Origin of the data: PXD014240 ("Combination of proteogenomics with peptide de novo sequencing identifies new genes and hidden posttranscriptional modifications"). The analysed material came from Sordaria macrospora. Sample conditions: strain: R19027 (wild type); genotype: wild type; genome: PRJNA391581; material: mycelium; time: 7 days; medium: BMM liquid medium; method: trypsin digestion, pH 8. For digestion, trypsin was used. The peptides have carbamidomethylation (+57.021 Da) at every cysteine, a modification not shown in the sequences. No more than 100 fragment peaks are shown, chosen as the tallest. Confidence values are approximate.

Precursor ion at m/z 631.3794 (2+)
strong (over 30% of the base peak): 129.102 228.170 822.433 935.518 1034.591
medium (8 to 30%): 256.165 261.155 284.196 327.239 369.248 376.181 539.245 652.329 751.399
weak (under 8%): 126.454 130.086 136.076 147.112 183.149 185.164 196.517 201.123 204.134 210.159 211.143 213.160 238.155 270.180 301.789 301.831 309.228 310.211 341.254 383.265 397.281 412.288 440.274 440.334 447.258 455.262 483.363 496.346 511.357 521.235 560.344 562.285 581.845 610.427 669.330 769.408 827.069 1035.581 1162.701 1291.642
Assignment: VKVLAVLYDGGK 99%
Modifications: none | Backbone bonds with an ion: 11 of 11 | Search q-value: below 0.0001 | From protein: Formate dehydrogenase (SMACR_02657, A0A8S9A2M9) | Position in protein: 75-86 | Measured neutral mass: 1260.744 Da | Order not shown by the fragments: none
Identified fragments:
m/z 129.102: y(1)-H2O
m/z 130.086: y(1)-NH3
m/z 136.076: imm(Y)
m/z 147.112: y(1)
m/z 185.164: int(VL-CO)
m/z 204.134: y(2)
m/z 210.159: b(2)-H2O
m/z 211.143: b(2)-NH3
m/z 213.160: int(VL)
m/z 228.170: b(2)
m/z 261.155: y(3)
m/z 284.196: int(VLA)
m/z 309.228: b(3)-H2O
m/z 310.211: b(3)-NH3
m/z 327.239: b(3)
m/z 341.254: int(KVL)
m/z 376.181: y(4)
m/z 383.265: int(VLAV)
m/z 397.281: int(LAVL)
m/z 412.288: int(KVLA)
m/z 447.258: int(AVLY)
m/z 483.363: a(5)
m/z 511.357: b(5)
m/z 521.235: y(5)-H2O
m/z 539.245: y(5)
m/z 581.845: y(11)²⁺
m/z 610.427: b(6)
m/z 652.329: y(6)
m/z 751.399: y(7)
m/z 822.433: y(8)
m/z 935.518: y(9)
m/z 1034.591: y(10)